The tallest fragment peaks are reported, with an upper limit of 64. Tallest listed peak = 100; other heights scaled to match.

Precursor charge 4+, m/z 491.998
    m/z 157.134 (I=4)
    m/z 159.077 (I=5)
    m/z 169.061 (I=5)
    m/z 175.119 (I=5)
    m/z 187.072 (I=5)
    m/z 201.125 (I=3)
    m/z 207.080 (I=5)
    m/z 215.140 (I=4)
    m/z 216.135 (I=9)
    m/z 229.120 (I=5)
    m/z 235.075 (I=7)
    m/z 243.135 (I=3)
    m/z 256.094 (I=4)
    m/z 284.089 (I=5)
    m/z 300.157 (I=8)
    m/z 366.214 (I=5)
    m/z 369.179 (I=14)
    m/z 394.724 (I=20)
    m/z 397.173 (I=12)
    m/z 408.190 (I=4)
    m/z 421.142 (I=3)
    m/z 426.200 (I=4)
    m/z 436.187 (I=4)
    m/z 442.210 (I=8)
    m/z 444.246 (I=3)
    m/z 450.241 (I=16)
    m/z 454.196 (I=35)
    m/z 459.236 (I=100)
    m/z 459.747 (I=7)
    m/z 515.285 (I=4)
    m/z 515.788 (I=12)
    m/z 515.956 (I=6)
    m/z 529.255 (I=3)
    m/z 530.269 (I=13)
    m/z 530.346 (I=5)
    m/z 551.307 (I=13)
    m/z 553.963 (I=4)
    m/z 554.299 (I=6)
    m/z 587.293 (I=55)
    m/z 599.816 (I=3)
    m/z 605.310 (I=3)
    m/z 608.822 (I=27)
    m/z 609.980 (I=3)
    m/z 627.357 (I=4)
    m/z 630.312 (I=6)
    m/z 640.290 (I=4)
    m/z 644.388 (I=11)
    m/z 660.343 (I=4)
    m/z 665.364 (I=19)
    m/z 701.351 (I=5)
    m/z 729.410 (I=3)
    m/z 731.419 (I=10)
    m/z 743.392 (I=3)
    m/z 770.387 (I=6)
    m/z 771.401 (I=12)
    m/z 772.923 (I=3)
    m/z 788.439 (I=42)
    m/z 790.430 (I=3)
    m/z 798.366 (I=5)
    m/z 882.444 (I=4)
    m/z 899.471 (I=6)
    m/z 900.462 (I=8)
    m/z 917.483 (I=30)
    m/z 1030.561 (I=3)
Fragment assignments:
| m/z | ion |
|---|---|
| 530.35 | y4+ |
| 644.39 | y5+ |
| 731.42 | y6+ |
| 366.21 | y6++ |
| 788.44 | y7+ |
| 394.72 | y7++ |
| 917.48 | y8+ |
| 1030.56 | y9+ |
| 515.79 | y9++ |
| 551.31 | y10++ |
| 608.82 | y11++ |
| 665.36 | y12++ |
| 729.41 | y13++ |
| 772.92 | y14++ |
| 553.96 | y15+++ |
| 235.08 | b2+ |
| 421.14 | b4+ |
| 627.36 | y5-NH3+ |
| 899.47 | y8-H2O+ |
| 900.46 | y8-NH3+ |
| 450.24 | y8-H2O++ |
| 599.82 | y11-H2O++ |
| 207.08 | a2+ |
| 159.08 | internal SA |
| 187.07 | internal AD |
| 201.13 | internal ID-CO |
| 215.14 | internal LE-CO |
| 216.14 | internal SK |
| 229.12 | internal ID |
| 243.14 | internal LE |
| 300.16 | internal IDA |
| 444.25 | internal DSKI |
| 554.30 | y15+++ M+1 |
Shortlist:
* M[+15.9949]SADSKIDALEGSNNRLK	near certain, 99%
Modifications: oxidation on M1; Bonds covered: 13 of 17; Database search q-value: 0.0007; Organism: Mytilus edulis; Measured neutral mass: 1963.963 Da

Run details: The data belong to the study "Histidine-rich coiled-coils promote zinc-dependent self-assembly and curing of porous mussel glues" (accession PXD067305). The sample was sourced from Mytilus edulis. Protease: trypsin. Analysis was carried out on Orbitrap Fusion.